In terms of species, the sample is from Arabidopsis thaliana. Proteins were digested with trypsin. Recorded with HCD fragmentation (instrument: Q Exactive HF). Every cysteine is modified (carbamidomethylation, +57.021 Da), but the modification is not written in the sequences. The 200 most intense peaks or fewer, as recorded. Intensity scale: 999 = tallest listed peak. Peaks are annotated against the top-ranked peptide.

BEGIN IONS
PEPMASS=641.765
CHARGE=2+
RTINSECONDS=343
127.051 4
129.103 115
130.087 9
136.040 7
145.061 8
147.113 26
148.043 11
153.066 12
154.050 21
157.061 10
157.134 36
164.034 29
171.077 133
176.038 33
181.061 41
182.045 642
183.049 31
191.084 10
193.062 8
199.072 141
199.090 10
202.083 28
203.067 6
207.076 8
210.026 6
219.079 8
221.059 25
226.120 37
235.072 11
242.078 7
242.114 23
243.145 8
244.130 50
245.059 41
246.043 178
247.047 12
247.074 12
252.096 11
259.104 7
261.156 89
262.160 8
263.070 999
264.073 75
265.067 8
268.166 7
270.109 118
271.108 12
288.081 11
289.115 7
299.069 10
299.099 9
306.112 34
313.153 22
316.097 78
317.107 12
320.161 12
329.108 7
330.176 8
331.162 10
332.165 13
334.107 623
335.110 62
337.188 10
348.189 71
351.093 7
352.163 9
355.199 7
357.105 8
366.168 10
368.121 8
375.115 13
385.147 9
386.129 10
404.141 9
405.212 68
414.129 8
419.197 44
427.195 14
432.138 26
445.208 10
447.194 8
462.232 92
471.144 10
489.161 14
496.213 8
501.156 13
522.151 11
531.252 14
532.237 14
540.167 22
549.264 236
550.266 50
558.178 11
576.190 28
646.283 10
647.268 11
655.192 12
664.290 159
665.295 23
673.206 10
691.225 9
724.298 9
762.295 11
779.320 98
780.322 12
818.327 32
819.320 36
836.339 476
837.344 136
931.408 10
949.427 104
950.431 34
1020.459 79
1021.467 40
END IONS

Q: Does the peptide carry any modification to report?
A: Modified: yes (oxidation on M2 and deamidation on N6).

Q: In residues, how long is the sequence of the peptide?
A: Residues: 13.

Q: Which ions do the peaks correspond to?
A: [(147.11, "y1 +K"), (261.16, "y2 +N"), (348.19, "y3 +S"), (405.21, "y4 +G"), (462.23, "y5 +G"), (549.26, "y6 +S"), (664.29, "y7 +D"), (779.32, "y8 +N[+0.9840]"), (836.34, "y9 +G"), (949.43, "y10 +I"), (1020.46, "y11 +A"), (263.07, "b2 +DM[+15.9949]"), (334.11, "b3 +A"), (447.19, "b4 +I"), (129.10, "y1-18"), (130.09, "y1-17"), (243.15, "y2-18"), (244.13, "y2-17"), (330.18, "y3-18"), (331.16, "y3-17"), (445.21, "y5-17"), (531.25, "y6-18"), (532.24, "y6-17"), (646.28, "y7-18"), (647.27, "y7-17"), (762.30, "y8-17"), (818.33, "y9-18"), (819.32, "y9-17"), (931.41, "y10-18"), (199.07, "b2-64"), (245.06, "b2-18"), (270.11, "b3-64"), (316.10, "b3-18"), (235.07, "a2"), (306.11, "a3"), (419.20, "a4"), (127.05, "internal SG-18"), (145.06, "internal SG"), (191.08, "internal M[+15.9949]A-28"), (202.08, "internal SN"), (203.07, "internal DS"), (219.08, "internal M[+15.9949]A"), (259.10, "internal GSN"), (288.08, "internal GN[+0.9840]D"), (289.12, "internal SGGS"), (317.11, "internal DSGG"), (332.17, "internal M[+15.9949]AI"), (375.12, "internal GN[+0.9840]DS"), (262.16, "y2+i"), (264.07, "b2+i"), (335.11, "b3+i"), (550.27, "y6+i"), (665.30, "y7+i"), (780.32, "y8+i"), (837.34, "y9+i"), (950.43, "y10+i"), (1021.47, "y11+i")]

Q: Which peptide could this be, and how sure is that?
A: DM[+15.9949]AIGN[+0.9840]DSGGSNK
Confidence in the match: 0.99